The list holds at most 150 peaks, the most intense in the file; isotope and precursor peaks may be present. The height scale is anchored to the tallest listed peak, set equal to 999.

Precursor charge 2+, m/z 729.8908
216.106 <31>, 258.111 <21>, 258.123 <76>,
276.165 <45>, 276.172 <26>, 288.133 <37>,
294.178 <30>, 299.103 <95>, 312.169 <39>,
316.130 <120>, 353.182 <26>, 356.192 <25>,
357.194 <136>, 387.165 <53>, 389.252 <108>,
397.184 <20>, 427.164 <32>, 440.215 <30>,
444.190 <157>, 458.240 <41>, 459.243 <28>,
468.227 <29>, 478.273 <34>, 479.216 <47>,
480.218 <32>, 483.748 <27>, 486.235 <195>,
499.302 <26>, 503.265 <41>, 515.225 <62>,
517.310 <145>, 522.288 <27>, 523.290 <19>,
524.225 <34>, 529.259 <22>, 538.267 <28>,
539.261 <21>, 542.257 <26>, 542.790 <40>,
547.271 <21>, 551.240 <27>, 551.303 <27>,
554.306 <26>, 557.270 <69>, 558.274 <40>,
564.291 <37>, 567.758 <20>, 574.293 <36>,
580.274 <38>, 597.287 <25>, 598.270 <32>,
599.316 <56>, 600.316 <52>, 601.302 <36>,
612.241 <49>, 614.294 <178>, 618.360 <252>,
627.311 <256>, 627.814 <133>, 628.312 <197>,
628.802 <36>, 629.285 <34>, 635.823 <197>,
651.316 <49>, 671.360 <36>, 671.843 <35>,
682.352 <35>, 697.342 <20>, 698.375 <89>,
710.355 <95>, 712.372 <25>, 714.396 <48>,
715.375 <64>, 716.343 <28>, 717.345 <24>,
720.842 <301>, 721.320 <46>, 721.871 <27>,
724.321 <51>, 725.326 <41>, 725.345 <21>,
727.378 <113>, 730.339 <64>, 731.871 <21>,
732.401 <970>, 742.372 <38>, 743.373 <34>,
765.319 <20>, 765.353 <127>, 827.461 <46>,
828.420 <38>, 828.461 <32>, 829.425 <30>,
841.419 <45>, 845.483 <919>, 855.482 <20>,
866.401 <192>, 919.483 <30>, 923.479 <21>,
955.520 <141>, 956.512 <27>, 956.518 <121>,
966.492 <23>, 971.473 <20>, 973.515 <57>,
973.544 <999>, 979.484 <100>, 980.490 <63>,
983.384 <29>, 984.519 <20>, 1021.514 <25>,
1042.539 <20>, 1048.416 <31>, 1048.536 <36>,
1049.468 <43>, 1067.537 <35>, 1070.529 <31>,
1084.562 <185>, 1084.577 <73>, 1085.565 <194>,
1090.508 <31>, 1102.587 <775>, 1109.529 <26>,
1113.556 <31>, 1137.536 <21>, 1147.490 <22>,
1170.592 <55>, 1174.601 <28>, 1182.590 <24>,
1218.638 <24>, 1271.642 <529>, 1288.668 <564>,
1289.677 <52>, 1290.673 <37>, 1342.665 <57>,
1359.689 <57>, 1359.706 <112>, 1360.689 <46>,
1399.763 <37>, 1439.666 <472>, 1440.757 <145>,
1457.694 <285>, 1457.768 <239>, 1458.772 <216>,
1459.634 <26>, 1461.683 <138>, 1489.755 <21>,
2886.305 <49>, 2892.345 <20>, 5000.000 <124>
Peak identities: 276.165 [y2] | 389.252 [y3] | 517.310 [y4] | 618.360 [y5] | 732.401 [y6] | 845.483 [y7] | 973.544 [y8] | 1102.587 [y9] | 1288.668 [y10] | 1359.706 [y11] | 357.194 [b3] | 486.235 [b4] | 614.294 [b5] | 727.378 [b6] | 841.419 [b7] | 1070.529 [b9] | 499.302 [y4-H2O] | 714.396 [y6-H2O] | 715.375 [y6-NH3] | 956.512 [y8-NH3] | 478.273 [y8-H2O 2+] | 1084.577 [y9-H2O] | 1085.565 [y9-NH3] | 542.790 [y9-H2O 2+] | 1271.642 [y10-NH3] | 1342.665 [y11-NH3] | 671.843 [y11-NH3 2+] | 468.227 [b4-H2O] | 710.355 [b6-NH3] | 458.240 [a4] | 1042.539 [a9] | 1458.772 [p] | 258.111 [internal-EQ] | 258.123 [internal-AW] | 288.133 [internal-WE-CO] | 316.130 [internal-WE] | 356.192 [internal-QLN] | 387.165 [internal-AWE] | 444.190 [internal-WEQ] | 515.225 [internal-AWEQ] | 557.270 [internal-WEQL] | 558.274 [internal-WEQL 13C] | 1289.677 [y10 13C] | 1290.673 [y10 13C2]
Peptide candidates: {"VAWEQLNTQLTR": "very high, 99%"}
Elemental formula: C64H103N19O20 | Calculated monoisotopic mass: 1457.7627 Da | Error: +3.0 ppm | Intensity explained: 55% | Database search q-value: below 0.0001 | Precursor neutral mass: 1457.767 Da

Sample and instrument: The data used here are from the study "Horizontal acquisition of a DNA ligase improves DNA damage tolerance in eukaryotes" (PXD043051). Taxon: Adineta vaga. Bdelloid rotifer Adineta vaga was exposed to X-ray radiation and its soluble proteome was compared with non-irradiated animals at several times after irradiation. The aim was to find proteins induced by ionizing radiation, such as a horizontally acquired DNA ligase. The sample: material: whole animal soluble protein extract. For digestion, trypsin was used. The instrument used was timsTOF Pro.